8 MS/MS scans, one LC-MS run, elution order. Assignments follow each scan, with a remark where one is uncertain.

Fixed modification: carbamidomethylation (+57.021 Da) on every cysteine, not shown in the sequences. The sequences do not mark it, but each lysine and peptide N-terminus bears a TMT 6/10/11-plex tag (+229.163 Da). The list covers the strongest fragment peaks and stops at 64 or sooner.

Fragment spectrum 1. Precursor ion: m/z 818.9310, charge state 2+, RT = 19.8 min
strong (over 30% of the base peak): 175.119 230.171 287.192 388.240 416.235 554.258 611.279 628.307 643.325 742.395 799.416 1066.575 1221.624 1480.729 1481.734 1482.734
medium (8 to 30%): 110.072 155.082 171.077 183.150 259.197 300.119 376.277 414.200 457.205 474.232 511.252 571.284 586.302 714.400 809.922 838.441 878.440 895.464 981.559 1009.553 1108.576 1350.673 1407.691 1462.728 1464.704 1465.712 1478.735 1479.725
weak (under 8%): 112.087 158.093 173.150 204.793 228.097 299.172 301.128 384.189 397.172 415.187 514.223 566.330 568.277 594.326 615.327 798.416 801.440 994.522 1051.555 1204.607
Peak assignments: 112.09 (imm. R-NH3); 155.08 (internal GP); 158.09 (y1-NH3); 171.08 (internal P(ox)G); 175.12 (y1); 228.10 (internal P(ox)GG); 230.17 (whole tag); 259.20 (a1); 287.19 (b1); 300.12 (internal EP(ox)G); 384.19 (internal P(ox)GGVG); 388.24 (a2); 397.17 (internal PP(ox)GE); 416.24 (b2); 457.21 (y4-NH3); 474.23 (y4); 554.26 (y5-NH3); 571.28 (y5); 586.30 (b4); 611.28 (y6-NH3); 615.33 (a5); 628.31 (y6); 643.33 (b5); 714.40 (a6); 742.40 (b6); 799.42 (b7); 809.92 (precursor-H2O++); 838.44 (y8); 895.46 (y9); 981.56 (a9); 1009.55 (b9); 1051.56 (y11); 1066.58 (b10); 1108.58 (y12); 1204.61 (y13-NH3); 1221.62 (y13); 1350.67 (y14); 1462.73 (b14)
Candidate: GEP(ox)GGVGPIGPP(ox)GER
Conf.: 75%
Runners-up: -
Observed mass: 1635.847 Da

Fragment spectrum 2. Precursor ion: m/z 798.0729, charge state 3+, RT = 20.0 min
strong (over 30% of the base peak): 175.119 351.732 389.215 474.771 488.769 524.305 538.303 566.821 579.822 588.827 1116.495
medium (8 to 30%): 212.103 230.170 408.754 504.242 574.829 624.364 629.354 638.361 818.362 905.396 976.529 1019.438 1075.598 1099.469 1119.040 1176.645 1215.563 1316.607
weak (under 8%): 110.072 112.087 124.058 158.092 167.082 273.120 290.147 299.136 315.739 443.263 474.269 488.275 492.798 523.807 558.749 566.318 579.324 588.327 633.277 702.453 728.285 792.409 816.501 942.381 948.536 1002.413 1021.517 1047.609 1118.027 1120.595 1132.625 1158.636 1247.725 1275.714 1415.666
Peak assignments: 112.09 (imm. R-NH3); 158.09 (y1-NH3); 175.12 (y1); 212.10 (internal PN); 230.17 (whole tag); 273.12 (y2-NH3); 290.15 (y2); 299.14 (internal PNS); 351.73 (b2++); 389.22 (y3); 408.75 (b3++); 488.77 (b4++); 504.24 (y4); 538.30 (b5++); 558.75 (y10++); 579.82 (b6-H2O++); 588.83 (b6++); 629.35 (b7-H2O++); 638.36 (b7++); 702.45 (b2); 816.50 (b3); 818.36 (y7); 905.40 (y8); 948.54 (a4); 976.53 (b4); 1002.41 (y9-NH3); 1019.44 (y9); 1047.61 (a5); 1075.60 (b5); 1099.47 (y10-NH3); 1116.50 (y10); 1158.64 (b6-H2O); 1176.65 (b6); 1215.56 (y11); 1247.73 (a7); 1275.71 (b7); 1316.61 (y12); 1415.67 (y13)
Candidate: KDNCVTVPNSGQEDVDR picked at isotope +1
Conf.: 99%
Runners-up: -
Theoretical neutral mass: 2390.1902 Da; Explained intensity: 73%; Protein: Cartilage oligomeric matrix protein (COMP, P49747); Residues: 289-305; Taxon: Homo sapiens; Observed mass: 2391.197 Da (M+1 peak); Order not fixed by the main ion series: K1-D2, G11-E13

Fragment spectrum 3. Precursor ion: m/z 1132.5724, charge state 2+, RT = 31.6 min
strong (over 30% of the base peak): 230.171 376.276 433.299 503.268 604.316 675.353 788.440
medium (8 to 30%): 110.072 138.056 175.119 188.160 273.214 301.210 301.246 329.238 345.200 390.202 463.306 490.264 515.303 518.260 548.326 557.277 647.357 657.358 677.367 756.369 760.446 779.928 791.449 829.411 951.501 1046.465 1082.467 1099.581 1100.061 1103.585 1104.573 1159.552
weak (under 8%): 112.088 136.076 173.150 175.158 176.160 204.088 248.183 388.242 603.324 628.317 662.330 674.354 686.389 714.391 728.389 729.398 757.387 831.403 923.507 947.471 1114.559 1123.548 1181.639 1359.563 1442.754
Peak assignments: 230.17 (whole tag); 376.28 (y1); 390.20 (b1); 433.30 (y2); 490.26 (a2); 518.26 (b2); 548.33 (y3); 677.37 (y4); 686.39 (a4); 714.39 (b4); 829.41 (b5); 1046.47 (b7); 1103.59 (y8); 1159.55 (b8)
Candidate: CQPVDCGIPESIEN(deam)GK picked at isotope +2
Conf.: 90%
Runners-up: -
Theoretical neutral mass: 2261.1074 Da; Explained intensity: 36%; Protein: Complement C1s subcomponent (C1S, P09871); Residues: 354-369; Taxon: Homo sapiens; Observed mass: 2263.130 Da (M+2 peak); Order not fixed by the main ion series: P3-V4, C6-G7, P9-I12

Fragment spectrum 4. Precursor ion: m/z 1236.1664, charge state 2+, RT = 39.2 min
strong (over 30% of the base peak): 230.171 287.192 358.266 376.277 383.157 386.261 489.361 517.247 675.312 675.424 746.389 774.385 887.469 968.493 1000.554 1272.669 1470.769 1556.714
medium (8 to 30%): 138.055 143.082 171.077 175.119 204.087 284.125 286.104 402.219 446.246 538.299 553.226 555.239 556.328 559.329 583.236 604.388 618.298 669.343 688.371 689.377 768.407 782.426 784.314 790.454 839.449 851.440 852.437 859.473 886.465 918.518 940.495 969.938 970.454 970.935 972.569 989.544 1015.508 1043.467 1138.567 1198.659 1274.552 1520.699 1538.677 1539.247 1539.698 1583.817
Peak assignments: 230.17 (whole tag); 284.13 (internal PGE); 287.19 (b1); 358.27 (y1-H2O); 376.28 (y1); 402.22 (b2); 489.36 (y2); 517.25 (b3); 604.39 (y3); 618.30 (b4); 675.31 (b5); 675.42 (y4); 746.39 (a6); 774.39 (b6); 790.45 (y5); 859.47 (a7); 887.47 (b7); 918.52 (y6); 989.54 (y7); 1000.55 (b8); 1198.66 (b10); 1272.67 (y10); 1470.77 (y12)
Candidate: GDDTGVLLPTPGEAQDADLK picked at isotope +1
Conf.: 99%
Runners-up: -
Theoretical neutral mass: 2469.3004 Da; Explained intensity: 54%; Protein: IgG receptor FcRn large subunit p51 (FCGRT, P55899); Residues: 337-356; Taxon: Homo sapiens; Observed mass: 2470.318 Da (M+1 peak); Order not fixed by the main ion series: P9-T10, P11-E13

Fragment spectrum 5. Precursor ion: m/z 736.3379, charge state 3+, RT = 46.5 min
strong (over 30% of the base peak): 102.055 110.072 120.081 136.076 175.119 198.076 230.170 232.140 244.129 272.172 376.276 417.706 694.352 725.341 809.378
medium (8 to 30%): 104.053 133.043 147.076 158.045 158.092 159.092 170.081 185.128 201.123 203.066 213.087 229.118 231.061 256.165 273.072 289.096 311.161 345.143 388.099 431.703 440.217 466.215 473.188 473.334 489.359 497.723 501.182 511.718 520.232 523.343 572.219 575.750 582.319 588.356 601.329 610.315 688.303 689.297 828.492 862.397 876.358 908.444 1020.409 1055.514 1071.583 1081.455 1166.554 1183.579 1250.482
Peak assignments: 102.06 (imm. E); 110.07 (imm. H); 120.08 (imm. F); 133.04 (imm. C(cam)); 158.09 (y1-NH3); 175.12 (y1); 230.17 (whole tag); 232.14 (y2); 431.70 (b6++); 511.72 (b7++); 575.75 (b8++); 582.32 (a4); 610.32 (b4); 694.35 (y6); 725.34 (b5); 809.38 (y7); 862.40 (b6); 908.44 (y8); 1055.51 (y9); 1166.55 (y10-NH3); 1183.58 (y10)
Candidate: GHGEDHCQFVDSFLDGR picked at isotope +2
Conf.: 99%
Runners-up: -
Theoretical neutral mass: 2203.9908 Da; Explained intensity: 44%; Protein: Target of Nesh-SH3 (ABI3BP, Q7Z7G0); Residues: 1000-1016; Taxon: Homo sapiens; Observed mass: 2205.992 Da (M+2 peak); Order not fixed by the main ion series: G1-E4, S12-D15

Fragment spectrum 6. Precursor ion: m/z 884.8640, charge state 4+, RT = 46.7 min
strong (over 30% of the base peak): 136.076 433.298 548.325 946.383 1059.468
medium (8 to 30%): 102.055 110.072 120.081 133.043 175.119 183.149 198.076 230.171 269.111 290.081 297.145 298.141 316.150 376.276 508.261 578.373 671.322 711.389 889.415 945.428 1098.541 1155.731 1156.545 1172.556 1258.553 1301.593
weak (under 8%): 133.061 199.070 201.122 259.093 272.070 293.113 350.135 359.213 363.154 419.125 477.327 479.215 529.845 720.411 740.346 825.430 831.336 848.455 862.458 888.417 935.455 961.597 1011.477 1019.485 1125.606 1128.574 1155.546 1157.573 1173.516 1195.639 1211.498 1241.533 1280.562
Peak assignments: 102.06 (imm. E); 110.07 (imm. H); 133.04 (imm. C(cam)); 136.08 (imm. Y); 230.17 (whole tag); 259.09 (internal EE); 272.07 (internal EC-H2O); 290.08 (internal EC); 376.28 (y1); 419.13 (internal ECE); 433.30 (y2); 508.26 (b2); 548.33 (y3); 671.32 (b3); 711.39 (y4); 825.43 (y5); 946.38 (b5); 1059.47 (b6); 1172.56 (b7); 1241.53 (y9-NH3); 1258.55 (y9); 1301.59 (b8)
Candidate: YDYCDILECEEECMHCSGENYDGK picked at isotope +2
Conf.: 99%
Runners-up: -
Theoretical neutral mass: 3533.4232 Da; Explained intensity: 62%; Protein: Plasminogen (PLG, P00747); Residues: 173-196; Taxon: Homo sapiens; Observed mass: 3535.427 Da (M+2 peak); Order not fixed by the main ion series: Y1-D2, C4-D5, C9-H15, C16-E19

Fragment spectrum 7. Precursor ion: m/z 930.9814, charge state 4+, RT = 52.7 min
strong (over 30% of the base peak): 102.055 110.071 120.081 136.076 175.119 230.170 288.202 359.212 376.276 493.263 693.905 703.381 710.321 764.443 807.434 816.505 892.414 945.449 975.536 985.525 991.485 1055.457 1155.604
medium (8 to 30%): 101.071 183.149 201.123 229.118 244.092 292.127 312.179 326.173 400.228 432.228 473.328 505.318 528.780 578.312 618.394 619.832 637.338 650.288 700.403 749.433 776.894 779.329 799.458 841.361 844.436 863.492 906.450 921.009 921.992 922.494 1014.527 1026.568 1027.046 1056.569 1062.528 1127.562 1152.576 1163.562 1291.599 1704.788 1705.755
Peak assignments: 101.07 (imm. Q); 102.06 (imm. E); 120.08 (imm. F); 175.12 (y1); 230.17 (whole tag); 326.17 (internal PVE); 359.21 (b1); 650.29 (y5); 693.91 (b8++); 779.33 (y6); 863.49 (b11++); 892.41 (y7); 921.01 (b12++); 991.49 (y8); 1026.57 (b14-H2O++); 1027.05 (b14-NH3++); 1062.53 (y9); 1163.56 (y10)
Candidate: EPPVEFTKPLEDQTVEEGATAVLECEVSR picked at isotope +3
Conf.: 75%
Runners-up: EPPVEFTKPLEDQ(deam)TVEEGATAVLECEVSR picked at isotope +2 (confidence 15%)
The 1 Da shift has two readings: isotope or deamidation.
Protein: Titin (TTN, Q8WZ42); Residues: 13209-13237; Taxon: Homo sapiens; Observed mass: 3719.896 Da (M+3 peak)

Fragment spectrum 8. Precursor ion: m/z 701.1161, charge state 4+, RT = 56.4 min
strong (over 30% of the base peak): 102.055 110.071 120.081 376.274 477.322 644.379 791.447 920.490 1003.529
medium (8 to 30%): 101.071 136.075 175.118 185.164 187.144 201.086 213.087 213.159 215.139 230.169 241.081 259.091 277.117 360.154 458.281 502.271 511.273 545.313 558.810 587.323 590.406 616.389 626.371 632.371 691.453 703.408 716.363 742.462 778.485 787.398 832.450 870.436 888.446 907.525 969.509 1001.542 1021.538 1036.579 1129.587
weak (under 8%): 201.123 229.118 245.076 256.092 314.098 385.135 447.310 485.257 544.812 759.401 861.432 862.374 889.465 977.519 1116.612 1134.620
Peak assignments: 102.06 (imm. E); 120.08 (imm. F); 185.16 (internal LV-CO); 187.14 (internal TL-CO); 201.09 (internal AE); 201.12 (internal VE-CO); 213.16 (internal LV); 215.14 (internal TL); 229.12 (internal VE); 230.17 (whole tag); 241.08 (internal EE-H2O); 245.08 (internal ED); 259.09 (internal EE); 277.12 (internal FE); 376.27 (y1); 458.28 (b2); 477.32 (y2); 545.31 (b3); 590.41 (y3); 616.39 (a4); 626.37 (b4-H2O); 644.38 (b4); 691.45 (y4); 778.49 (y5); 791.45 (b5); 907.53 (y6); 920.49 (b6); 1003.53 (b7-H2O); 1021.54 (b7); 1036.58 (y7); 1116.61 (b8-H2O); 1134.62 (b8)
Candidate: VESVFETLVEDSAEEESTLTK picked at isotope +1
Conf.: 99%
Runners-up: -
Theoretical neutral mass: 2799.4319 Da; Explained intensity: 68%; Protein: Hypoxia up-regulated protein 1 (HYOU1, Q9Y4L1); Residues: 556-576; Taxon: Homo sapiens; Observed mass: 2800.435 Da (M+1 peak); Order not fixed by the main ion series: V1-E2, V9-E14

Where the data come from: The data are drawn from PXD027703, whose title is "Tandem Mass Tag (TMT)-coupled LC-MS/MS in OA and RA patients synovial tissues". Sampled organism(s): Homo sapiens. Sample conditions: run type: fraction series; material: synovial tissue; mixed groups: rheumatoid arthritis pools and osteoarthritis pools; extract: high pH reversed-phase peptide fraction. Digestion was done with trypsin. Acquired on Q Exactive with HCD.